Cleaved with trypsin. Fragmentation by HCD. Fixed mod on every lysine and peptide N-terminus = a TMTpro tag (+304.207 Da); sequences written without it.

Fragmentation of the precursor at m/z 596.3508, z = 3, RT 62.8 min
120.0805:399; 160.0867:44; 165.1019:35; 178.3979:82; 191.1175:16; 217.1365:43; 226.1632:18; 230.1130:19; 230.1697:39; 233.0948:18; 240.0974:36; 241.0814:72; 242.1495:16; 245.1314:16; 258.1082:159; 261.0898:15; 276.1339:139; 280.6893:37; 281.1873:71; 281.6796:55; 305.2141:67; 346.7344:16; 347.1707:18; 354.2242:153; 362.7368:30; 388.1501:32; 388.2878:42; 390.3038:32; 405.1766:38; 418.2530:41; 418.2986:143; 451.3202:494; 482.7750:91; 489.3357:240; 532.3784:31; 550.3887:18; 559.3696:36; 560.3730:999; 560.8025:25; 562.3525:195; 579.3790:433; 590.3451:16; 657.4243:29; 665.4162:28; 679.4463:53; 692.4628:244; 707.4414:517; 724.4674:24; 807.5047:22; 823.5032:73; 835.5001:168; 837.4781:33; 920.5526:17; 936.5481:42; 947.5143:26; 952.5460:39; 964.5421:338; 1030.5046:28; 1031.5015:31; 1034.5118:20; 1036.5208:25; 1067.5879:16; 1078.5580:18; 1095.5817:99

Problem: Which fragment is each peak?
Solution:
120.08 imm F
217.14 internal-ML-CO
226.16 y1 2+
230.11 internal-QE-CO
233.09 internal-EM-CO
240.10 internal-QE-H2O
242.15 internal-LQ
245.13 internal-ML
258.11 internal-QE
261.09 internal-EM
276.13 internal-FQ
281.68 y2-NH3 2+
305.21 whole tag
346.73 y3 2+
347.17 internal-AFQ
390.30 a1
405.18 internal-FQE
418.30 b1
451.32 y1
489.34 b2
532.38 a3
560.37 b3
562.35 y2-NH3
579.38 y2
590.35 parent-H2O 3+
679.45 a4
692.46 y3
707.44 b4
807.50 a5
823.50 y4
835.50 b5
936.55 a6
947.51 b6-NH3
952.55 y5
964.54 b6
1067.59 a7
1078.56 b7-NH3
1095.58 b7

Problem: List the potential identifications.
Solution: IAAFQEMLQK
Confidence: 0.99

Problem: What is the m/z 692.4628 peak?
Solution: The ion observed at m/z 692.4628 is y3. It represents the last 3 residues (LQK), charge 1+.

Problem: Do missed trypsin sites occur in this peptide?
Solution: Count: 0.

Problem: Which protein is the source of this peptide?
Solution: Altered inheritance of mitochondria protein 21 (AIM21, P40563), residues 400 to 409.

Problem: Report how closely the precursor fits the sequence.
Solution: Error in ppm: -0.1 (calculated m/z 596.3509).